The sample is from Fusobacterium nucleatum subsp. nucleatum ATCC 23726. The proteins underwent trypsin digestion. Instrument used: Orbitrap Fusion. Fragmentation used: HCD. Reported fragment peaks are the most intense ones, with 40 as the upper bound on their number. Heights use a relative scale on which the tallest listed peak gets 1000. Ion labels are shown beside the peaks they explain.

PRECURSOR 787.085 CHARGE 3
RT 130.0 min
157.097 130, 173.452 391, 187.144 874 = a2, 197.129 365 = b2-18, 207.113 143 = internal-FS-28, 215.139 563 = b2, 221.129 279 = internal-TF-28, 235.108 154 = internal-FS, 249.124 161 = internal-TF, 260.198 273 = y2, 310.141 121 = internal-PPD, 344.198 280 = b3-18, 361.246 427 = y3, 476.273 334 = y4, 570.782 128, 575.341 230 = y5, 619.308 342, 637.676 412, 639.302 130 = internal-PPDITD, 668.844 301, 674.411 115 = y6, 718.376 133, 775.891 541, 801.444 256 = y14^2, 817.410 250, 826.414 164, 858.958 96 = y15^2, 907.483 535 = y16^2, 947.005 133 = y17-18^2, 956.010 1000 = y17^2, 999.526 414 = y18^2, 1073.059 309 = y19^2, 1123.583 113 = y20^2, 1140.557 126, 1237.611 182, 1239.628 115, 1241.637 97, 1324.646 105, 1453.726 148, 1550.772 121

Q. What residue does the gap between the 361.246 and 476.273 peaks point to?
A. Subtraction gives 115.027, which matches the residue mass of aspartate (D) (115.027).

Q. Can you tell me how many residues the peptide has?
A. The peptide has 21 residues.

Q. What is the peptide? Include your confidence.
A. ITFSPPDITDREIAEVVDTLK
P(correct): 99%